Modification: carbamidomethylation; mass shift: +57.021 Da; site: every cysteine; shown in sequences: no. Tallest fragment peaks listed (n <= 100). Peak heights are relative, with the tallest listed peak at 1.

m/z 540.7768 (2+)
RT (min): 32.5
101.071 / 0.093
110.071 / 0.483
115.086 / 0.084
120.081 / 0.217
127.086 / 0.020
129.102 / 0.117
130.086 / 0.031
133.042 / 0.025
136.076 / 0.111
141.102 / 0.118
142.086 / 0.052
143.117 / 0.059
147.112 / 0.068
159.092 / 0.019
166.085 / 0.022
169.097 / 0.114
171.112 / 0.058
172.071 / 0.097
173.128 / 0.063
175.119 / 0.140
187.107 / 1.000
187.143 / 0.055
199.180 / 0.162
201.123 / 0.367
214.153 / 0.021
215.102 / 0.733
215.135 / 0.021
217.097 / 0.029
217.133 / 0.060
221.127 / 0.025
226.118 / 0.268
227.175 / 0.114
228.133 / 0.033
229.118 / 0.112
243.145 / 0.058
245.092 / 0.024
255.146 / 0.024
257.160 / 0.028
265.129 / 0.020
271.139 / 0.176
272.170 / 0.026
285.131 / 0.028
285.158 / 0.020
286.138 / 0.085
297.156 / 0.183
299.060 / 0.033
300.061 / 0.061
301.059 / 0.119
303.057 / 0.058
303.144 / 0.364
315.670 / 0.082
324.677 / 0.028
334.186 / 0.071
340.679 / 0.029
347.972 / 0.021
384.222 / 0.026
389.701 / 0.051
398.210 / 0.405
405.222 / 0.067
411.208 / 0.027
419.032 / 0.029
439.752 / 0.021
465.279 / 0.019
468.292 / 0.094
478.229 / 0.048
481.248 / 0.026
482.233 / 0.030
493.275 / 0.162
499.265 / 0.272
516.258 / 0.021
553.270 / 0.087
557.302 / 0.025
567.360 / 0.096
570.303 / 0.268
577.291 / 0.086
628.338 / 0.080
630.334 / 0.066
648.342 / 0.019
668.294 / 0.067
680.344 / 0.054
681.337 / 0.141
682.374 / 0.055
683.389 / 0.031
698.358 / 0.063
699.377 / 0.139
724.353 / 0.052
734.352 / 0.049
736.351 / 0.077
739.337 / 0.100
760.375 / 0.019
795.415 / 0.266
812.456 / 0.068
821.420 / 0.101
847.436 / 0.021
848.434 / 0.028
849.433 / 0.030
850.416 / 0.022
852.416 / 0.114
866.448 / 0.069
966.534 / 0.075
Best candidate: DVAPQAPVHF
Assignment confidence: 99%
Calculated monoisotopic mass: 1079.5400 Da | Precursor error: -0.9 ppm | Share of listed intensity explained: 56% | From protein: Adenosine 5'-monophosphoramidase HINT2 (HINT2, Q9BX68) | Location: 80-89 | Species: Homo sapiens | Precursor neutral mass: 1079.539 Da | Order not fixed by the main ion series: D1-V2, P7-V8
Assigned peaks:
101.071 Q immonium
110.071 H immonium
120.081 F immonium
141.102 AP-CO internal
143.117 VA-CO internal
166.085 y1
169.097 AP internal
171.112 VA internal
187.107 a2
215.102 b2
226.118 PQ internal
286.138 b3
297.156 APQ internal
303.144 y2
334.186 PVH internal
389.701 y7-NH3^2
398.210 y7^2
405.222 APVH internal
493.275 PQAPV internal
499.265 y4
570.303 y5
630.334 PQAPVH internal
681.337 y6-NH3
698.358 y6
795.415 y7
849.433 y8-NH3
866.448 y8

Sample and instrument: The sample is from Homo sapiens. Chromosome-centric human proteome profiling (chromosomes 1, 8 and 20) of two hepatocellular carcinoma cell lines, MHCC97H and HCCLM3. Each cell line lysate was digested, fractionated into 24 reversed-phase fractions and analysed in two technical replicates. Sample details: run type: fraction series; strain: MHCC97H; material: cells; health: hepatocellular carcinoma; method: Q Exactive, data-dependent LC-MS/MS. Dissociation method: HCD.